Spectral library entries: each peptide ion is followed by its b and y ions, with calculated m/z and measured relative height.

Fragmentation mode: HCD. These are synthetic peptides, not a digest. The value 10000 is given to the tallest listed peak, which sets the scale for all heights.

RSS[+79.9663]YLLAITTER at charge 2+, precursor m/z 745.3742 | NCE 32
175.119/8999[y1] 244.140/4600[b2] 304.162/400[y2] 405.209/1000[y3] 411.139/1000[b3] 506.257/3301[y4] 619.341/1899[y5] 690.378/6099[y6]
800.370/2400[b6] 803.462/5298[y7] 871.407/2800[b7] 916.546/3799[y8] 984.491/2200[b8] 1079.609/10000[y9] 1246.608/1300[y10] 1315.629/900[b11]

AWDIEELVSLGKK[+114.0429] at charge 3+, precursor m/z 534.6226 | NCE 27
258.124/3301[b2] 261.156/800[y1] 280.182/300[y4²⁺] 323.698/900[y5²⁺] 373.151/1801[b3] 373.232/400[y6²⁺] 389.251/700[y2] 446.272/5098[y3]
486.235/400[b4] 558.817/500[y9²⁺] 559.356/2400[y4] 615.359/300[y10²⁺] 646.388/10000[y5] 672.872/1500[y11²⁺] 744.320/2300[b6] 745.457/2900[y6]
765.912/300[y12²⁺] 857.404/2200[b7] 956.472/300[b8] 987.583/600[y8] 1043.504/200[b9] 1116.626/300[y9]

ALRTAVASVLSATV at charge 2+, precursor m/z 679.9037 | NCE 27
118.086/600[y1] 185.128/200[b2] 219.134/7798[y2] 290.171/1200[y3] 341.230/500[b3] 377.203/1100[y4] 385.730/1200[b8²⁺] 435.264/5601[b9²⁺]
442.277/500[b4] 490.287/1899[y5] 491.806/2500[b10²⁺] 513.314/600[b5] 535.322/2900[b11²⁺] 570.840/800[b12²⁺] 612.383/3999[b6] 621.364/4099[b13²⁺]
683.420/1801[b7] 747.425/500[y8] 770.452/2500[b8] 869.520/10000[b9] 982.604/6401[b10] 1069.636/2600[b11] 1140.674/5898[b12]

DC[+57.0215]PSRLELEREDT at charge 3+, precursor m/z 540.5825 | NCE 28
120.066/200[y1] 276.065/1200[b2] 624.315/300[y10²⁺] 672.841/10000[y11²⁺] 762.363/200[y6]

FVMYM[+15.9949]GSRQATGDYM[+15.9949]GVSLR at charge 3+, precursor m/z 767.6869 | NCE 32
175.119/1647[y1] 247.144/10000[b2] 339.684/235[y6²⁺] 375.235/1294[y3] 378.185/1294[b3] 421.215/588[y7²⁺] 474.303/353[y4] 531.325/3293[y5]
541.248/235[b4] 678.360/1412[y6] 688.283/235[b5] 735.362/353[y13²⁺] 778.878/353[y14²⁺] 807.389/5176[y15²⁺] 841.424/2588[y7] 880.906/3176[y16²⁺]
956.451/823[y8] 962.438/4470[y17²⁺] 988.438/823[b8] 1013.472/1647[y9] 1027.958/7178[y18²⁺] 1077.492/353[y19²⁺] 1114.520/941[y10]